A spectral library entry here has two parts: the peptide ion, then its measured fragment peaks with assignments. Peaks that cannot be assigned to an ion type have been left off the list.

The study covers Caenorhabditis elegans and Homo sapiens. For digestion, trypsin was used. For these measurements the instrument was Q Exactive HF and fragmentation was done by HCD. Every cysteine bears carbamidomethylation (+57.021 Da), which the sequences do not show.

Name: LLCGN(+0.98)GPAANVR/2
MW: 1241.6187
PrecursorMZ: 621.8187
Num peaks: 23
86.097 999 immonium L/I
133.043 797 immonium C(cam)
175.119 244 y1
190.064 80 internal CG-CO
199.181 899 a2
218.059 243 internal CG
227.176 299 b2
274.122 90 internal LC
274.188 70 y2
285.155 129 internal ANV
314.181 215 y6++
333.087 110 internal CGN(+0.98)
387.205 88 b3
388.230 155 y3
390.106 114 internal CGN(+0.98)G
459.267 194 y4
508.735 197 y10++
530.305 63 y5
627.358 466 y6
684.380 964 y7
799.406 354 y8
856.428 715 y9
1016.459 482 y10
Est. probability: 0.99

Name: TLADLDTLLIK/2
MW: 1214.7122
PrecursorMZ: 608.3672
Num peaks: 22
86.097 165 immonium L/I
129.102 21 y1-H2O
130.086 28 y1-NH3
147.113 61 y1
187.144 999 a2
197.130 29 b2-H2O
215.139 284 b2
260.196 32 y2
286.177 20 b3
300.156 21 internal LAD
312.155 31 internal LDT-H2O
330.165 40 internal LDT
373.281 49 y3
401.203 19 b4
443.250 33 internal LDTL
587.414 33 y5
611.306 39 b6-H2O
629.315 67 b6
702.440 43 y6
815.525 42 y7
930.552 54 y8
1001.587 151 y9
Est. probability: 0.99